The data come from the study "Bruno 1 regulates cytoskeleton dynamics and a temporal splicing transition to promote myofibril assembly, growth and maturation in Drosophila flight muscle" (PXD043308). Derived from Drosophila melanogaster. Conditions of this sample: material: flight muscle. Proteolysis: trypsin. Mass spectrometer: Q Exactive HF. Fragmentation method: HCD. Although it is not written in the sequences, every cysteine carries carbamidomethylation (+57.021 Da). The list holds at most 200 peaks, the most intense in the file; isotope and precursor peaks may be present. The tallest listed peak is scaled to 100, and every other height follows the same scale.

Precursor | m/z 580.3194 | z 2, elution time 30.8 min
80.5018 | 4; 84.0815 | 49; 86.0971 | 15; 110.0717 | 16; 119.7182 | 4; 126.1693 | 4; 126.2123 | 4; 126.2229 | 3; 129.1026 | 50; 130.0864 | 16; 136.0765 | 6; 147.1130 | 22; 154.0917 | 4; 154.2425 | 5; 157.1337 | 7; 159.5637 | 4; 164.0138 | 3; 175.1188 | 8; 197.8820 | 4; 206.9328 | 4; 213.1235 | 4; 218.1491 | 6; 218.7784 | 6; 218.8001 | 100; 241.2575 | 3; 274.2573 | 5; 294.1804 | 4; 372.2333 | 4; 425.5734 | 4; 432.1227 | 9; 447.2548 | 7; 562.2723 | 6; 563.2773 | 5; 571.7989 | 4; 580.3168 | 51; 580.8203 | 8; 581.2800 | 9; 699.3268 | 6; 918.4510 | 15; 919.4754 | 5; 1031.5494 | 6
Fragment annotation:
147.1130  y1
218.1491  y2
447.2548  y4
918.4510  y8
129.1026  y1-H2O
130.0864  y1-NH3
571.7989  precursor-NH3 2+
580.3168  precursor 2+
84.0815  imm. K-NH3
86.0971  imm. L/I
580.8203  precursor 2+ isotope
Peptide matches:
1. KLDNLETQAK (99%)
Molecular formula: C49H86N14O18
Source protein: Single-pass membrane and coiled-coil domain-containing protein 4 homolog (CG33169, Q8SY72)
Protein positions: 19-28
Observed mass: 1158.624 Da
Order not fixed by the main ion series: K1-L2, D3-E6, T7-Q8